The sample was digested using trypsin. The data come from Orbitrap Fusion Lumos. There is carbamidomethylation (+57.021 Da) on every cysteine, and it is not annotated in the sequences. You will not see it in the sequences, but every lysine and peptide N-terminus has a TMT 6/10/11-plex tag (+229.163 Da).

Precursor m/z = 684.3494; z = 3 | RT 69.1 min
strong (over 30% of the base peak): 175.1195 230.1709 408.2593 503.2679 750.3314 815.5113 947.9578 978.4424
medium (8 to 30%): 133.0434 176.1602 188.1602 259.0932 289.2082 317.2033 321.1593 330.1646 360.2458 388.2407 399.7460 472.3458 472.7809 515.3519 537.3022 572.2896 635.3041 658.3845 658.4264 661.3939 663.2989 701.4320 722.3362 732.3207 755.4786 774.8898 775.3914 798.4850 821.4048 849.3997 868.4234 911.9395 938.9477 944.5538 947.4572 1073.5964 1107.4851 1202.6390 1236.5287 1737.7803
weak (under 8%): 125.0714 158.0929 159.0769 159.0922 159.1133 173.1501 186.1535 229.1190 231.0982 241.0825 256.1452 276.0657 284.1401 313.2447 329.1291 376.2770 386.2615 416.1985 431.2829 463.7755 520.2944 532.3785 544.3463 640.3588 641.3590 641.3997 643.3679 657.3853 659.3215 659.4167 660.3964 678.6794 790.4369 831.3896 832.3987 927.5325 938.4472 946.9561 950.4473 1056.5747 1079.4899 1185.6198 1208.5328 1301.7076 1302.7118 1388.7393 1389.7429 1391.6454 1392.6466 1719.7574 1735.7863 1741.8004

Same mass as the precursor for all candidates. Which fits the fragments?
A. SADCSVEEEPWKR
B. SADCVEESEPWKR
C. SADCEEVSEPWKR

A, that is, SADCSVEEEPWKR. Matched fragment ions of the b and y series: 22 for A, 16 for B and 16 for C.

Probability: 99%
Peak annotations:
- imm C(cam), 133.0434
- y1-NH3, 158.0929
- imm W, 159.0922
- y1, 175.1195
- internal VE, 229.1190
- tag ion, 230.1709
- internal EE-CO, 231.0982
- internal EE-H2O, 241.0825
- internal PW-CO, 256.1452
- internal EE, 259.0932
- internal DC, 276.0657
- internal PW, 284.1401
- a1, 289.2082
- b1, 317.2033
- a2, 360.2458
- b2, 388.2407
- y4-NH3 2+, 399.7460
- y4 2+, 408.2593
- y5-H2O 2+, 463.7755
- y5 2+, 472.7809
- b3, 503.2679
- y2-NH3, 515.3519
- y2, 532.3785
- y6 2+, 537.3022
- internal WK, 544.3463
- a4, 635.3041
- internal PWK, 641.3997
- b4, 663.2989
- parent-NH3 3+, 678.6794
- y3-NH3, 701.4320
- a5, 722.3362
- b5-H2O, 732.3207
- b5, 750.3314
- y10 2+, 774.8898
- y10 2+ isotope, 775.3914
- y4-NH3, 798.4850
- y4, 815.5113
- a6, 821.4048
- b6-H2O, 831.3896
- y11 2+, 832.3987
- b6, 849.3997
- y5-NH3, 927.5325
- y5, 944.5538
- a7, 950.4473
- b7, 978.4424
- y6-NH3, 1056.5747
- y6, 1073.5964
- a8, 1079.4899
- b8, 1107.4851
- y7-NH3, 1185.6198
- y7, 1202.6390
- a9, 1208.5328
- b9, 1236.5287
- y8, 1301.7076
- y8 isotope, 1302.7118
- y9, 1388.7393
- y9 isotope, 1389.7429